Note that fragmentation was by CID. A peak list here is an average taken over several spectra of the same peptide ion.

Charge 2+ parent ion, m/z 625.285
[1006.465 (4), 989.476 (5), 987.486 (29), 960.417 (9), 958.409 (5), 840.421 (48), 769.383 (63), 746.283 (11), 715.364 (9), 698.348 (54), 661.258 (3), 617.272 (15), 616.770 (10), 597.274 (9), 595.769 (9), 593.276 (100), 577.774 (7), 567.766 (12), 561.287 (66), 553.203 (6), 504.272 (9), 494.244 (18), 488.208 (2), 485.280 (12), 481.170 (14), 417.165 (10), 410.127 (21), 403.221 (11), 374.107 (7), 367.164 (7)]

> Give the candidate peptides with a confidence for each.
DM[Oxidation]FAAHGTVER [secure, 99%]

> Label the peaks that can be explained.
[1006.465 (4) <unknown>, 989.476 (5) <unknown>, 987.486 (29) <y9>, 960.417 (9) <unknown>, 958.409 (5) <unknown>, 840.421 (48) <y8>, 769.383 (63) <y7>, 746.283 (11) <b7>, 715.364 (9) <unknown>, 698.348 (54) <y6>, 661.258 (3) <unknown>, 617.272 (15) <precursor-NH3^2+i>, 616.770 (10) <precursor-NH3^2>, 597.274 (9) <unknown>, 595.769 (9) <unknown>, 593.276 (100) <precursor-CH4SO^2>, 577.774 (7) <unknown>, 567.766 (12) <y10^2>, 561.287 (66) <y5>, 553.203 (6) <unknown>, 504.272 (9) <y4>, 494.244 (18) <y9^2>, 488.208 (2) <b5-CH4SO>, 485.280 (12) <unknown>, 481.170 (14) <b4>, 417.165 (10) <b4-CH4SO>, 410.127 (21) <b3>, 403.221 (11) <y3>, 374.107 (7) <unknown>, 367.164 (7) <int(AHGT)>]

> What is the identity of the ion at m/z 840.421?
Peak at m/z 840.421, assigned y8: the last 8 residues (AAHGTVER), charge 1+.